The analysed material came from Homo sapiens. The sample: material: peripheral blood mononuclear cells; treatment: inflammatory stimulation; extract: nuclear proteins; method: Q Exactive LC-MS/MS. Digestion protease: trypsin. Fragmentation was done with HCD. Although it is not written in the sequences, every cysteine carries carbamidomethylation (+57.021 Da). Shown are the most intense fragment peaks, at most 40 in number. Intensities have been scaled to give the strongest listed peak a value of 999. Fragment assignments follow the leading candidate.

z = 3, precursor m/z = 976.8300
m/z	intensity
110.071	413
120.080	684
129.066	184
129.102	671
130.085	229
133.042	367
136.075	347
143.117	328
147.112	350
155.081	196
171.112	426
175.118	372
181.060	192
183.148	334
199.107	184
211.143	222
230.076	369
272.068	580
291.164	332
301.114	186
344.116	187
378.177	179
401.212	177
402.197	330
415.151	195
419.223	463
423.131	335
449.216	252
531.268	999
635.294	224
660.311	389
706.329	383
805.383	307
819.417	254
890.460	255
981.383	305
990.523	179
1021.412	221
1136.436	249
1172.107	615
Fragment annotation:
147.112,y_1
291.164,y_3
419.223,y_4
635.294,y_6
706.329,y_7
819.417,y_8
890.460,y_9
990.523,y_19++
1172.107,y_22++
171.112,b_2
129.102,y_1-H2O
130.085,y_1-NH3
401.212,y_4-H2O
402.197,y_4-NH3
143.117,a_2
155.081,int(PG)
230.076,int(ND)
301.114,int(AND)
344.116,int(NDN)
110.071,immonium H
120.080,immonium F
Putative peptide: VANDNAPEHALRPGFLSTFALATDQGSK isolated at M+1
Assignment confidence: 85%
Elemental formula: C128H199N37O42
Calculated mass: 2926.4573 Da
Source protein: Ragulator complex protein LAMTOR3 (LAMTOR3, Q9UHA4)
Protein positions: 35-62
Taxon: Homo sapiens
Neutral mass: 2927.468 Da (M+1 peak)
Order not fixed by the main ion series: V1-A2, N3-A6, P7-H9, A10-F19, T23-D24, G26-S27